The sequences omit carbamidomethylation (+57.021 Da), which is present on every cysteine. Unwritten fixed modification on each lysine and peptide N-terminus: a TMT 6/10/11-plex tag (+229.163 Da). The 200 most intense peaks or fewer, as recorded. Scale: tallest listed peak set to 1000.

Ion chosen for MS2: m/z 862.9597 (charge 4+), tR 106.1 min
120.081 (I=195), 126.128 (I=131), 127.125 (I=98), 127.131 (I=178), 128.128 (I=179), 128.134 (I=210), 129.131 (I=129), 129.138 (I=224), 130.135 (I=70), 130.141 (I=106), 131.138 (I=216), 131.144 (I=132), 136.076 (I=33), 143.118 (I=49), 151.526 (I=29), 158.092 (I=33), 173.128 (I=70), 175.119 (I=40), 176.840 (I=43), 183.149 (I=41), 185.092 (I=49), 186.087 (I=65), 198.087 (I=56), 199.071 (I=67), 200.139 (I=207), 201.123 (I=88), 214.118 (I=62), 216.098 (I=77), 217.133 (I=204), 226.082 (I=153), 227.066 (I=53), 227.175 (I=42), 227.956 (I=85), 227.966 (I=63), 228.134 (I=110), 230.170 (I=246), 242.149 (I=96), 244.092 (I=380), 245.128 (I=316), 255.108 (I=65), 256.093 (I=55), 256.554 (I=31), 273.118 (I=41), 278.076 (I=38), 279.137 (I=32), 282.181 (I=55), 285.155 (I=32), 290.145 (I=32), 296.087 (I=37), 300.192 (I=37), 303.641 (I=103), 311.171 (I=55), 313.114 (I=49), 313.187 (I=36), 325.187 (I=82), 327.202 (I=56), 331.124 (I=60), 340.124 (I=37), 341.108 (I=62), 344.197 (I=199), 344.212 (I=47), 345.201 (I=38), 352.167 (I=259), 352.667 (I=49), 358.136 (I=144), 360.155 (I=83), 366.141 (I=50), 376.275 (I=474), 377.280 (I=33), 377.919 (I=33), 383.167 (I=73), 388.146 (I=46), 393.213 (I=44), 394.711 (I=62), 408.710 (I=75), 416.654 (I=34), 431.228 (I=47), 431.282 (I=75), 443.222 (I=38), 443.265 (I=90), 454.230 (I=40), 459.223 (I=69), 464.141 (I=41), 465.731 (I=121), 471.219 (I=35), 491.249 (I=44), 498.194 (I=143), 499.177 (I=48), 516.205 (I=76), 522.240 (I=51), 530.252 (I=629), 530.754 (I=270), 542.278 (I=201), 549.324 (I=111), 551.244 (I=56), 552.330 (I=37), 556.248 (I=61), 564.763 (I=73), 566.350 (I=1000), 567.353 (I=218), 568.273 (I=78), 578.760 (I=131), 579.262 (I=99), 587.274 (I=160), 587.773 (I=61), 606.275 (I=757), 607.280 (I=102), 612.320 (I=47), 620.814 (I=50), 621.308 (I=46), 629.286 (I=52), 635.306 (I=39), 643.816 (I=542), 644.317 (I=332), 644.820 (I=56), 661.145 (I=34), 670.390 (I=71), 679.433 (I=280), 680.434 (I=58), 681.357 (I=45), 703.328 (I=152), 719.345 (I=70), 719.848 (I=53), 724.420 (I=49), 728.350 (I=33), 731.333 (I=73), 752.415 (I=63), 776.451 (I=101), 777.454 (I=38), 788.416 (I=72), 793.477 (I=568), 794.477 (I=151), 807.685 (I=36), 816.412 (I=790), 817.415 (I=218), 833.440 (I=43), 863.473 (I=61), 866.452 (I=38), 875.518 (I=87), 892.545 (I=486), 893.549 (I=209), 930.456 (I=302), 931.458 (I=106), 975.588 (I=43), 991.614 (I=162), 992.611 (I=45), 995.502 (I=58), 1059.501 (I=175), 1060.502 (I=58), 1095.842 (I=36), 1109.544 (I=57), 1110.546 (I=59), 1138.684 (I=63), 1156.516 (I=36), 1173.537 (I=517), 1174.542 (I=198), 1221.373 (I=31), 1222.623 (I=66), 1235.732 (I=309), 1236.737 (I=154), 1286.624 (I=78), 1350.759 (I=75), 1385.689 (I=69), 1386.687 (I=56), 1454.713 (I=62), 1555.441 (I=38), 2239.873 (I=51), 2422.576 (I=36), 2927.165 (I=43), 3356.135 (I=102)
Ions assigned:
y1 +K: 376.275
y2 +W(kyn): 566.350
y3 +I: 679.433
y4 +N: 793.477
y5 +V: 892.545
y6 +V: 991.614
y7 +F: 1138.684
y8 +P: 1235.732
y9 +D: 1350.759
b1 +N: 344.212
b2 +M(ox): 491.249
b3 +D: 606.275
b4 +P: 703.328
b5 +L: 816.412
b6 +N: 930.456
b7 +E: 1059.501
b8 +N: 1173.537
b9 +I: 1286.624
b10 +V: 1385.689
y2-NH3: 549.324
y4-NH3: 776.451
y5-NH3: 875.518
b3-CH4SO: 542.278
b5-CH4SO: 752.415
b6-CH4SO: 866.452
b7-CH4SO: 995.502
b8-CH4SO: 1109.544
b8-NH3: 1156.516
b9-CH4SO: 1222.623
b11-H2O: 1454.713
a5: 788.416
internal QG-CO: 158.092
internal SL-CO: 173.128
internal QG: 186.087
internal SQ-H2O: 198.087
internal LN-CO: 200.139
internal SL: 201.123
internal VN: 214.118
internal SQ: 216.098
internal PF-CO: 217.133
internal NE-H2O: 226.082
internal LL: 227.175
internal LN: 228.134
internal LQ: 242.149
internal NE: 244.092
internal PF: 245.128
internal QGS-H2O: 255.108
internal QGS: 273.118
internal IVS-H2O: 282.181
internal IVS: 300.192
internal SQD-H2O: 313.114
internal VVN: 313.187
internal PLN: 325.187
internal NIV: 327.202
internal SQD: 331.124
internal NEN-H2O: 340.124
internal PFV: 344.197
internal NEN: 358.136
internal DPF: 360.155
internal GSQD: 388.146
internal PFVV: 443.265
internal PLNE: 454.230
internal DPFV: 459.223
internal LNEN: 471.219
internal PLNEN: 568.273
internal PFVVNI: 670.390
internal PLNENI: 681.357
Imm-F: 120.081
tag ion: 230.170
tag reporter: 126.128
tag reporter: 127.125
tag reporter: 127.131
tag reporter: 128.128
tag reporter: 128.134
tag reporter: 129.131
tag reporter: 129.138
tag reporter: 130.135
tag reporter: 130.141
tag reporter: 131.138
tag reporter: 131.144
internal PFV isotope: 345.201
y1 isotope: 377.280
y2 isotope: 567.353
b3 isotope: 607.280
y3 isotope: 680.434
y4-NH3 isotope: 777.454
y4 isotope: 794.477
b5 isotope: 817.415
y5 isotope: 893.549
b6 isotope: 931.458
y6 isotope: 992.611
b7 isotope: 1060.502
b8-CH4SO isotope: 1110.546
b8 isotope: 1174.542
y8 isotope: 1236.737
b10 isotope: 1386.687
Sequences that fit:
1. NM(ox)DPLNENIVSLLQGSQDPFVVNIW(kyn)K (prob. 0.90)
Mods: oxidation on M2 and oxidation to kynurenine on W25; Elemental formula: C148[13C]8H248N36[15N]2O47S; Share of listed intensity explained: 71%; Cleavages seen: 19 of 25; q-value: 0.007; Neutral mass: 3447.810 Da

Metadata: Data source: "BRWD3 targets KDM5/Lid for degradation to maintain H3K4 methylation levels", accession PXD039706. Species: Drosophila melanogaster. Sample details: material: embryos; time: 18-24 h after egg laying; extract: anti-HA immunoprecipitation; mixed conditions: BRWD3-HA IP and Oregon-R control IP, 3 replicates each. Protease for the digest: trypsin. MS instrument: Orbitrap Fusion | fragmentation: HCD.